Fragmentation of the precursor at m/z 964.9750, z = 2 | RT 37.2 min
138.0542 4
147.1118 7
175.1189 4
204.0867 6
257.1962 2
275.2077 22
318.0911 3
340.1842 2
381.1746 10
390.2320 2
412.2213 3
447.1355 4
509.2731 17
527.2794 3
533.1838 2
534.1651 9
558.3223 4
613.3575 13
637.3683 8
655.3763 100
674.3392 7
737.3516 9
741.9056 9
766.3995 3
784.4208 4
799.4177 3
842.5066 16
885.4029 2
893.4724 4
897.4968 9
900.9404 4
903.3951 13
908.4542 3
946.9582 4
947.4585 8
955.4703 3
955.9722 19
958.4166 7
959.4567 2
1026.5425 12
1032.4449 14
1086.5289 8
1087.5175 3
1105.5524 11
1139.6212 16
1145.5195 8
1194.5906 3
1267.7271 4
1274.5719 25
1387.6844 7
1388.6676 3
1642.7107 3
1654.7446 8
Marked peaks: 147.1118 is y1+, 275.2077 is y2+, 390.2320 is y3+, 558.3223 is y5+, 655.3763 is y6+, 784.4208 is y7+, 897.4968 is y8+, 1026.5425 is y9+, 1139.6212 is y10+, 1267.7271 is y11+, 741.9056 is y13++, 799.4177 is y14++, 447.1355 is b4+, 534.1651 is b5+, 903.3951 is b8+, 1032.4449 is b9+, 1145.5195 is b10+, 1274.5719 is b11+, 1654.7446 is b15+, 257.1962 is y2-H2O+, 637.3683 is y6-H2O+, 766.3995 is y7-H2O+, 885.4029 is b8-H2O+, 955.9722 is precursor-H2O++, 318.0911 is int(SDD), 340.1842 is int(LEP), 381.1746 is int(PPAD), 509.2731 is int(PPADK)
Peptide call: (+42.01)-SSDDSQKLELEPPADKK
Match confidence: 0.99
Modified residues: acetylation on the N-terminus
Calculated mass: 1927.9375 Da
Precursor mass error: -1.0 ppm
Explained intensity: 71%
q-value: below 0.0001
Protein match: Prefoldin subunit 3 (100117571, A0A7M7LIS5)
Measured neutral mass: 1927.935 Da
Stretches of unproven order: S1-D3, P13-A14

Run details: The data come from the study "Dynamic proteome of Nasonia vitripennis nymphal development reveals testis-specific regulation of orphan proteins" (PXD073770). Organism: Nasonia vitripennis. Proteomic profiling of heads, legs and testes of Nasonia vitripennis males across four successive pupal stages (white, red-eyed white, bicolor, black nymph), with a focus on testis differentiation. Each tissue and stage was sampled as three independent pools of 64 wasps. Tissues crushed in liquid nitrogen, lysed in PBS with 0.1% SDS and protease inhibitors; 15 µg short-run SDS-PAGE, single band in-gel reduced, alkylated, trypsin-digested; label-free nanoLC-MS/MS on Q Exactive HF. Protease for the digest: trypsin. Recorded on Q Exactive HF.